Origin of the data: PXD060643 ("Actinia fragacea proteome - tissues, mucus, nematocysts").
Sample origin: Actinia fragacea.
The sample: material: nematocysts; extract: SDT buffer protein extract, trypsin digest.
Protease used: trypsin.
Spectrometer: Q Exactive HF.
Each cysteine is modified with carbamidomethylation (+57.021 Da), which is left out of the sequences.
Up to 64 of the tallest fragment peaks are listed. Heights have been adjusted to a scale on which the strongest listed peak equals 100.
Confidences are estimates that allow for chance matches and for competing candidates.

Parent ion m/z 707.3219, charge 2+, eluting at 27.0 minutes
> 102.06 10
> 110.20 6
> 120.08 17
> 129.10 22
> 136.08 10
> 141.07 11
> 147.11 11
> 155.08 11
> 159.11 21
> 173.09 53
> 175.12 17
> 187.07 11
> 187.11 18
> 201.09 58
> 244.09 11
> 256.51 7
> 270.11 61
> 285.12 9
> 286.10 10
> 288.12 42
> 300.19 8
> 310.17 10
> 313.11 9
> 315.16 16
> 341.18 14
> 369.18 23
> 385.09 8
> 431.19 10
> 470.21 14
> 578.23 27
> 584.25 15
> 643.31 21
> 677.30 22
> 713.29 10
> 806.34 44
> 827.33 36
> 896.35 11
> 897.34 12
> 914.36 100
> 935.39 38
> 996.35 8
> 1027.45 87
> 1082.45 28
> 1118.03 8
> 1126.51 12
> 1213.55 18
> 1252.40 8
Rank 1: AESVLSNENCYK
Assignment confidence: 99%
Elemental formula: C58H92N16O23S; Calculated monoisotopic mass: 1412.6242 Da; Precursor mass error: +3.6 ppm; Share of listed intensity explained: 66%; Order not shown by the fragments: A1-E2
Identified fragments:
> 102.06 10 "immonium E"
> 110.20 6 "?"
> 120.08 17 "?"
> 129.10 22 "y1-H2O"
> 136.08 10 "immonium Y"
> 141.07 11 "?"
> 147.11 11 "y1"
> 155.08 11 "?"
> 159.11 21 "internal-SV-CO"
> 173.09 53 "a2"
> 175.12 17 "?"
> 187.07 11 "?"
> 187.11 18 "internal-SV"
> 201.09 58 "b2"
> 244.09 11 "?"
> 256.51 7 "?"
> 270.11 61 "b3-H2O"
> 285.12 9 "?"
> 286.10 10 "?"
> 288.12 42 "b3"
> 300.19 8 "internal-SVL"
> 310.17 10 "y2"
> 313.11 9 "?"
> 315.16 16 "internal-LSN"
> 341.18 14 "?"
> 369.18 23 "b4-H2O"
> 385.09 8 "?"
> 431.19 10 "?"
> 470.21 14 "y3"
> 578.23 27 "?"
> 584.25 15 "y4"
> 643.31 21 "?"
> 677.30 22 "?"
> 713.29 10 "y5"
> 806.34 44 "?"
> 827.33 36 "y6"
> 896.35 11 "y7-H2O"
> 897.34 12 "y7-NH3"
> 914.36 100 "y7"
> 935.39 38 "?"
> 996.35 8 "?"
> 1027.45 87 "y8"
> 1082.45 28 "?"
> 1118.03 8 "?"
> 1126.51 12 "y9"
> 1213.55 18 "y10"
> 1252.40 8 "?"
Probably mixed in: ADGSFEEVQCDR, charge 2, m/z 706.79; its peaks: 175.12 is y1 | 187.07 is b2 | 244.09 is b3 | 578.23 is y4 | 677.30 is y5 | 806.34 is y6 | 935.39 is y7 | 1082.45 is y8